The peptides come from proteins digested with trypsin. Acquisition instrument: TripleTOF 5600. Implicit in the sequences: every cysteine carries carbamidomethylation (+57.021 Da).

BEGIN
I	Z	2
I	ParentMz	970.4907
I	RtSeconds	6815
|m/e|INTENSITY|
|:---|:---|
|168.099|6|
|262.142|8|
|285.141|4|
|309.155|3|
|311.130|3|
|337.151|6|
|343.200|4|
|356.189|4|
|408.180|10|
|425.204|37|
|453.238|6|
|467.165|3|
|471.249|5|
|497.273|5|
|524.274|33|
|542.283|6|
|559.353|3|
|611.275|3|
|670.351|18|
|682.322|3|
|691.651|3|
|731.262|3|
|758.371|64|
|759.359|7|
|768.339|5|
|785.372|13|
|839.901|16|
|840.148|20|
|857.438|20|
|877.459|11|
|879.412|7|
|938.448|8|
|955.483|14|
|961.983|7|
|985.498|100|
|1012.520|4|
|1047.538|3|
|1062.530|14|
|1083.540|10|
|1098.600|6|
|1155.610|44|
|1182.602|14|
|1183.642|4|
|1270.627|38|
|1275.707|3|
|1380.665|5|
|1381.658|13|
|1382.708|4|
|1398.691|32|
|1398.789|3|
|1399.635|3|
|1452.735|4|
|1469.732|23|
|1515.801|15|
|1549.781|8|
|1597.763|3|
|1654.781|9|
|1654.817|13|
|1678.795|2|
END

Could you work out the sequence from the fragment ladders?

Precursor: m/z 970.4907; charge: 2+; neutral mass: 1938.967 Da.

From the C-terminus, the y series, with water plus one proton (19.018) as its origin:
y2 262.142: +243.124 = a gap that fits D + K, or R + S (order open)
y3 425.204: +163.062 = Y
y4 524.274: +99.070 = V
y6 758.371: +234.097 = a gap that fits A + Y, or F + S, or H + P (order open)
y7 857.438: +99.067 = V
y(n) 985.498: +128.060 = a gap that fits Q, or A + G (order open)
y(n) 1098.600: +113.102 = L/I
y(n) 1155.610: +57.010 = G
y(n) 1270.627: +115.017 = D
y(n) 1398.691: +128.064 = Q
y(n) 1469.732: +71.041 = A
y(n) 1654.817: +185.085 = a gap that fits A + N, or G + Q (order open)
Taking the last y ion from MH+ leaves 285.16 = a gap that fits E + R, or V + W (order open)

For the b series, read from the N-terminus and start from a proton (1.007):
b(n) 343.200: +342.193 = a gap that fits R + W (order open)
b(n) 471.249: +128.049 = Q
b(n) 542.283: +71.034 = A
b(n) 670.351: +128.068 = Q
b(n) 785.372: +115.021 = D
b(n) 955.483: +170.111 = a gap that fits A + V, or G + L/I (order open)
b(n) 1012.520: +57.037 = G
b(n) 1083.540: +71.020 = A
b(n) 1182.602: +99.062 = V

The complement of y 1654.817 lies 57.04 from b 343.200: G

Result: <285.16>GQAQDGLGAV<234.097>VY<243.124>, incomplete where a mass is shown. Mass does not tell L from I, so L stands for either.

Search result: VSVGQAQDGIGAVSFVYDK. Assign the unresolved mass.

The gap of 285.16 is VSV, calculated 285.169.
The gap of 234.097 is SF, calculated 234.100.
The gap of 243.124 is DK, calculated 243.122.
The peptide's calculated mass is 1938.969 Da.

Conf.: 99%
Fragment matches:
y2 262.142
b4 343.200
y3-NH3 408.180
y3 425.204
b5-H2O 453.238
b5 471.249
y4 524.274
b6 542.283
b7 670.351
y6 758.371
b8-NH3 768.339
b8 785.372
y7 857.438
y17^2 877.459
b10-NH3 938.448
b10 955.483
precursor-NH3^2 961.983
y9 985.498
b11 1012.520
b12 1083.540
y10 1098.600
y11 1155.610
b13 1182.602
y12 1270.627
y13-H2O 1380.665
y13-NH3 1381.658
y13 1398.691
y14 1469.732
b16 1515.801
y15 1597.763
y16 1654.817